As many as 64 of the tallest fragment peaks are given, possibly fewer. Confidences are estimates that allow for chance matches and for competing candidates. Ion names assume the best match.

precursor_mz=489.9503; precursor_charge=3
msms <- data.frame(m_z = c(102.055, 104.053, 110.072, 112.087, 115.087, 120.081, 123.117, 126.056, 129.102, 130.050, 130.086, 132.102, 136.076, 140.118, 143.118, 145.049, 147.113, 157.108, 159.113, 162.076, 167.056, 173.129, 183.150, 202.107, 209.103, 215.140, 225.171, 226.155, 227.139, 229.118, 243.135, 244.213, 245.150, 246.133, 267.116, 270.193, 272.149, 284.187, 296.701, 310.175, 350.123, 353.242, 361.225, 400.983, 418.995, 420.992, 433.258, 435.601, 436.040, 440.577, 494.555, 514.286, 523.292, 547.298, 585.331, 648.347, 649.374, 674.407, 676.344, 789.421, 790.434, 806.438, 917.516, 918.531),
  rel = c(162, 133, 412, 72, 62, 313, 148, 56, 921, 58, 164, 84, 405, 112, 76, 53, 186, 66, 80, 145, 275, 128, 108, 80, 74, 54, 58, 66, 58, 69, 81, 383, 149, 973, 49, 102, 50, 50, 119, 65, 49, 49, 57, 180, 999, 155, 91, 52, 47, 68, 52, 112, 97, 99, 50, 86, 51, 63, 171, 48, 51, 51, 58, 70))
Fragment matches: y1 +K (147.113), y2 +Y (310.175), b2 +RI (270.193), b3 +Y (433.258), b4 +N (547.298), b5 +E (676.344), b6 +L (789.421), b7 +K (917.516), b8^2 +Q (523.292), y1-H2O (129.102), y1-NH3 (130.086), b8-H2O^2 (514.286), a5 (648.347), immonium E (102.055), immonium R-NH3 (112.087), immonium Y (136.076)
Ranked matches: {"RIYNELKQIYK": "almost certain"}
PTMs: none; Molecular formula: C68H110N18O18; Theoretical neutral mass: 1466.8245 Da; Precursor error: +3.1 ppm; Backbone bonds with an ion: 9 of 10; From protein: LINE-1 retrotransposable element ORF2 protein (O00370); Taxon: Homo sapiens; Precursor neutral mass: 1466.829 Da; Residues whose order the peaks leave open: R1-I2

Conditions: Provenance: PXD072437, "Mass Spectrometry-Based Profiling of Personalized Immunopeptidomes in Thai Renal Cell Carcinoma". Sample organism: Homo sapiens. Immunopeptidomes of renal cell carcinoma tumours from 13 patients were profiled to find tumour-specific HLA class I ligands and neoantigens. Patient exome sequencing gave personalised protein databases. Peptides were identified by database search and de novo sequencing, and each tumour's peptides were fractionated and run as a fraction series. No protease was added before measurement. The instrument used was Q Exactive HF.